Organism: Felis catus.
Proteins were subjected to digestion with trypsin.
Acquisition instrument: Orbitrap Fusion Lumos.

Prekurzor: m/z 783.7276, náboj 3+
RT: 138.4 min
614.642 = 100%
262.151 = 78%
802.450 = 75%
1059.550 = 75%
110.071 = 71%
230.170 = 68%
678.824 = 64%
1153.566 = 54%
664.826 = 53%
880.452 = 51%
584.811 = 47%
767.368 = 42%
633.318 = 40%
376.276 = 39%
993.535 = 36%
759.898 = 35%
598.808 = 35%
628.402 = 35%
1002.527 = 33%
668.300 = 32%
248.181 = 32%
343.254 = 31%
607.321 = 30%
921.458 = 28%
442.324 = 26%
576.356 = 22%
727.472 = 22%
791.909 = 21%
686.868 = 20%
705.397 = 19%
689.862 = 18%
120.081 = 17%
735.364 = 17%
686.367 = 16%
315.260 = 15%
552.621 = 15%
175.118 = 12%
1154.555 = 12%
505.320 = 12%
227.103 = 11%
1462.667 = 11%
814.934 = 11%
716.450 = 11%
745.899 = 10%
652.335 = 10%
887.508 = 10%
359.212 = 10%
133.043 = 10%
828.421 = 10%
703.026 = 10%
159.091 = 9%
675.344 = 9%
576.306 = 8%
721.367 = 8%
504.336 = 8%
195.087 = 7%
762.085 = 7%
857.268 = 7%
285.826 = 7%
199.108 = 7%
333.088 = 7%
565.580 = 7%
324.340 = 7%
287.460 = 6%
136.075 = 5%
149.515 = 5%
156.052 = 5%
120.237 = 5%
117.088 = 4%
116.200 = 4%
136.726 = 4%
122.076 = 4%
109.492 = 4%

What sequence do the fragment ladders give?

Since the precursor at m/z 783.7276 has charge 3+, its neutral mass is 2348.161 Da.

Reading the y ions from the C-terminus, with water plus a proton (19.018) as the start:
y1 175.118: +156.100 = R
y2 262.151: +87.033 = S
y 668.300: +406.149 = a gap, left open
y 767.368: +99.068 = V
y 880.452: +113.084 = L/I
y 993.535: +113.083 = L/I
y 1153.566: +160.031 = C(+57.02)
y 1462.667: +309.101 = a gap, left open
Delta mass, final y ion to intact peptide (MH+): 886.50 = a gap, left open

Series: b; read from: N-terminus; start: a proton (1.007):
b1 343.254: +342.247 = L/I with the terminal +229.16
b2 442.324: +99.070 = V
b3 628.402: +186.078 = W
b4 727.472: +99.070 = V
b5 887.508: +160.036 = C(+57.02)
b6 1002.527: +115.019 = D
b7 1059.550: +57.023 = G

From b 1059.550, y 1153.566 and the neutral mass: 137.06 = H

Partial sequence: [+229.1629]-LVWVC[+57.0215]DGHC[+57.0215]LLV[406.149]SR. Read L as L or I.

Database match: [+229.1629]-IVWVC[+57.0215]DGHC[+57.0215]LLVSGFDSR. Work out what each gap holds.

Gap 406.149 -> SGFD (406.149)
Its calculated mass is 2348.161 Da, and the precursor gives 2348.161.

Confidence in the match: 0.99
Ion assignments:
110.071: imm(H)
120.081: imm(F)
133.043: imm(C(cam))
159.091: imm(W)
175.118: y1
195.087: internal GH
230.170: intact tag
262.151: y2
315.260: a1
333.088: internal C[+57.0215]DG
343.254: b1
442.324: b2
598.808: b8²⁺
628.402: b3
668.300: y6
678.824: b9²⁺
727.472: b4
735.364: b10²⁺
767.368: y7
791.909: b11²⁺
880.452: y8
887.508: b5
993.535: y9
1002.527: b6
1059.550: b7
1153.566: y10
1462.667: y13